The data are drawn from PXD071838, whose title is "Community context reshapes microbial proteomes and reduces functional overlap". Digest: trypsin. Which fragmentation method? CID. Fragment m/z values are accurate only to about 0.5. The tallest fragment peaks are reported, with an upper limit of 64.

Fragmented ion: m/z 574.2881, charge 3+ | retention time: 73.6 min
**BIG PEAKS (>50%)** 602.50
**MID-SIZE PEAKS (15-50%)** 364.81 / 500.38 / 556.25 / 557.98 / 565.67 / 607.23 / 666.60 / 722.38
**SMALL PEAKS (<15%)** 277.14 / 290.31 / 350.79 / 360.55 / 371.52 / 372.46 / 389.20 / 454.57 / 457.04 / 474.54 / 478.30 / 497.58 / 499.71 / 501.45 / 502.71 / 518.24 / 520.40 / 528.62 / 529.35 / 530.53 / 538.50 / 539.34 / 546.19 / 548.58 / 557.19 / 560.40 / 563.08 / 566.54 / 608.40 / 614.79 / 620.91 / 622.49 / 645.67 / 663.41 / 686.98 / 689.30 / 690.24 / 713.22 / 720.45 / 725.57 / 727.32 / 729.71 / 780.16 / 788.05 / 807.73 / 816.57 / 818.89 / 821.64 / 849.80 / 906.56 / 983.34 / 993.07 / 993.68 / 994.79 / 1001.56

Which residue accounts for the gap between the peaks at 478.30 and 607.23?
That is a gap of 128.93, so it matches glutamate (E) (residue mass 129.04).

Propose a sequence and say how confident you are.
  EFIQPISEGIEEAMK | 99%

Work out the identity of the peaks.
478.30: y4, 607.23: y5, 720.45: y6, 389.20: y7++, 906.56: y8, 993.68: y9, 497.58: y9++, 602.50: y11++, 666.60: y12++, 277.14: b2, 518.24: b4, 364.81: b6++, 1001.56: b9, 557.98: b10++, 722.38: b13++, 788.05: b14++, 500.38: b4-H2O, 608.40: y5 13C, 994.79: y9 13C

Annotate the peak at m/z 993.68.
It is y9 at m/z 993.68: the last 9 residues (SEGIEEAMK), charge 1+.

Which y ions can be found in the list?
y4, y5, y6, y7, y8, y9, y11 and y12.

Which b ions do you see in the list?
b2, b4, b6, b9, b10, b13 and b14.

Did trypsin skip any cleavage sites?
Missed cleavages: none.